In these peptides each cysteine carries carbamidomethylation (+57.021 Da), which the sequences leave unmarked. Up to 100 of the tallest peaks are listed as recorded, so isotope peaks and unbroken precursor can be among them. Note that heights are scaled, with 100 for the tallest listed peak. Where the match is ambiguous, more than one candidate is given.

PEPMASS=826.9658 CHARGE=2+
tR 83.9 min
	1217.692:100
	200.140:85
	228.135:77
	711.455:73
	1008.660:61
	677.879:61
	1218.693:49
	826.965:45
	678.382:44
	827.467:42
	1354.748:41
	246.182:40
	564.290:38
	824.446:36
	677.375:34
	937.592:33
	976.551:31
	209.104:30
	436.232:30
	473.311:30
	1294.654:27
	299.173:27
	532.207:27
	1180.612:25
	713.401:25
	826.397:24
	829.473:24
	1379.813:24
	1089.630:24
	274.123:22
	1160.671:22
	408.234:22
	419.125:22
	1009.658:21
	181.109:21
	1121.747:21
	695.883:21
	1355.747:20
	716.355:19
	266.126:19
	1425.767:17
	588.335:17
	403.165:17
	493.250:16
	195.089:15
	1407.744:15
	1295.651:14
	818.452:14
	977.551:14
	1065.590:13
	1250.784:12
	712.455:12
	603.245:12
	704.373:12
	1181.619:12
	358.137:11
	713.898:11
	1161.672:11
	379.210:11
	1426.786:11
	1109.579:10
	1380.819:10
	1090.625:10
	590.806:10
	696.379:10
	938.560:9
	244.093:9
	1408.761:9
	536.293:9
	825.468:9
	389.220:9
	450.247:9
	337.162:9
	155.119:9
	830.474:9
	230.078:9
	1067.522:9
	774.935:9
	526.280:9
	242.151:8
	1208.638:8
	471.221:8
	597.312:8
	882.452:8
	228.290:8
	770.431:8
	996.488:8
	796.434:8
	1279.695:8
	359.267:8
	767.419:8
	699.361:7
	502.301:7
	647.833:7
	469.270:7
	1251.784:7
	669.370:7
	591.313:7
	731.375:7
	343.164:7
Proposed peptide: NIAHGALFLQDNLVK (prob. 90%)
Formula: C75H121N21O21
Mass error: +7.5 ppm
Intensity explained: 69%
Cleavages seen: 12 of 14
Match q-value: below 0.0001
Order not shown by the fragments: N1-I2, V14-K15
Fragment ions: y2 = 246.18; y3 = 359.27; y4 = 473.31; y5 = 588.34; y7 = 829.47; y8 = 976.55; y9 = 1089.63; y10 = 1160.67; y11 = 1217.69; y12 = 1354.75; y12 2+ = 677.88; y13 = 1425.77; y13 2+ = 713.40; b2 = 228.14; b3 = 299.17; b4 = 436.23; b5 = 493.25; b6 = 564.29; b7 = 677.38; b8 = 824.45; b9 2+ = 469.27; b10 = 1065.59; b11 = 1180.61; b11 2+ = 590.81; b12 = 1294.65; b12 2+ = 647.83; b13 = 1407.74; b13 2+ = 704.37; y6-NH3 = 699.36; y12-NH3 2+ = 669.37; a2 = 200.14; a4 = 408.23; a6 = 536.29; p-NH3 2+ = 818.45; p 2+ = 826.97; internal AH-CO = 181.11; internal HG = 195.09; internal AH = 209.10; internal DN = 230.08; internal LQ = 242.15; internal QD = 244.09; internal AHG = 266.13; internal AHGA = 337.16; internal DNL = 343.16; internal QDN = 358.14; internal IAHG = 379.21; internal FLQ = 389.22; internal LQDN = 471.22; internal LFLQ = 502.30; y12 2+ M+1 = 678.38; y13 2+ M+1 = 713.90; p 2+ M+1 = 827.47; y7 M+1 = 830.47; y8 M+1 = 977.55; y9 M+1 = 1090.63; y10 M+1 = 1161.67; b11 M+1 = 1181.62; y11 M+1 = 1218.69; b12 M+1 = 1295.65; y12 M+1 = 1355.75
Probably mixed in: ICEEIAIIPTKPLR/2 at m/z 826.98, with b2 = 274.12; b3 = 403.17; b4 = 532.21; y6 = 711.46; y9 = 1008.66; y10 = 1121.75; y11 = 1250.78

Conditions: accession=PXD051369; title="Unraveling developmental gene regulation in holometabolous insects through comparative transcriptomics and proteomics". The analysed material came from Bombyx mori. Conditions of this sample: material: whole animal; time: pupa, day 3 post-pupation; stage: pupa. enzyme=trypsin. Data were collected with HCD fragmentation on Orbitrap Exploris 480.